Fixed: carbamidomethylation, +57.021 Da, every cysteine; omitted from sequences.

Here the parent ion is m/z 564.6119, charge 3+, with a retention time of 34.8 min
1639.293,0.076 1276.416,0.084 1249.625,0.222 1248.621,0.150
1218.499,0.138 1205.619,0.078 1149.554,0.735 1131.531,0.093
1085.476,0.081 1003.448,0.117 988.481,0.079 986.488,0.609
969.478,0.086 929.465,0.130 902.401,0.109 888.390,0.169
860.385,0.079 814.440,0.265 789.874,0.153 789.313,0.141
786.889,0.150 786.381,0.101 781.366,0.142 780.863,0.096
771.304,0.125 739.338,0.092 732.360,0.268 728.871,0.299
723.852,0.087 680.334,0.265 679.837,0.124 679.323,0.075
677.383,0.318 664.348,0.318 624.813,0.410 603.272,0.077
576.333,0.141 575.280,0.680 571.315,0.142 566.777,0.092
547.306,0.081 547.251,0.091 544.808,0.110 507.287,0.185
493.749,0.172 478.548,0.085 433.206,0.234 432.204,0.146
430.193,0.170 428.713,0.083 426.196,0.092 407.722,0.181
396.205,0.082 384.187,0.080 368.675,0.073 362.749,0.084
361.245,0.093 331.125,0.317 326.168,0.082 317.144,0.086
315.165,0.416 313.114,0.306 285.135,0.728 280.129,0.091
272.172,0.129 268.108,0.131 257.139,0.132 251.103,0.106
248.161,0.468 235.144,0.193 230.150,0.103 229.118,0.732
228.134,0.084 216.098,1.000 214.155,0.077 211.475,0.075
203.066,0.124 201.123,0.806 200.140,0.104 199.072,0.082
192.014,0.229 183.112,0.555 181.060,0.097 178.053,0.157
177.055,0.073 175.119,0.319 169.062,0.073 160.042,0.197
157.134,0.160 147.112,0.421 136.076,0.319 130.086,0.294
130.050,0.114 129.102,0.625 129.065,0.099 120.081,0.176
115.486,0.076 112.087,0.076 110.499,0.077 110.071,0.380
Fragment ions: 147.112 y1 +K | 248.161 y2 +T | 361.245 y3 +I | 576.333 y5 +SQ | 677.383 y6 +T | 814.440 y7 +H | 407.722 y7^2 | 929.465 y8 +D | 986.488 y9 +G | 493.749 y9^2 | 1149.554 y10 +Y | 575.280 y10^2 | 1248.621 y11 +V | 624.813 y11^2 | 732.360 y13^2 +SQ | 789.874 y14^2 +D | 229.118 b2 +LD | 129.102 y1-H2O | 130.086 y1-NH3 | 230.150 y2-H2O | 1131.531 y10-H2O | 679.837 y12-H2O^2 | 680.334 y12-NH3^2 | 723.852 y13-NH3^2 | 780.863 y14-H2O^2 | 781.366 y14-NH3^2 | 426.196 b4-H2O | 860.385 b8-H2O | 201.123 a2 | 200.140 QV-CO internal | 203.066 DS internal | 216.098 SQ internal | 228.134 QV internal | 313.114 DSQ-H2O internal | 315.165 SQV internal | 317.144 TSQ internal | 331.125 DSQ internal | 430.193 DSQV internal | 110.071 imm H | 136.076 imm Y | 1249.625 y11 iso1
Top hit: LDSQVYGDHTSQITK
P(correct): 99%
Elemental formula: C72H114N20O27
Monoisotopic mass: 1690.8162 Da
Mass error: -1.4 ppm
Matched intensity: 60%
Cleavages seen: 12 of 14
Precursor neutral mass: 1690.814 Da
Order not fixed by the main ion series: S3-Q4, S11-Q12

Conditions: The sample: organism: Glycine max; material: soybean protein isolate; extract: alkaline extraction, acid precipitation, soluble at pH 7.2, ultrafiltration 3 kDa. enzyme=trypsin. The spectra come from Orbitrap Exploris 480, and fragmentation was by HCD.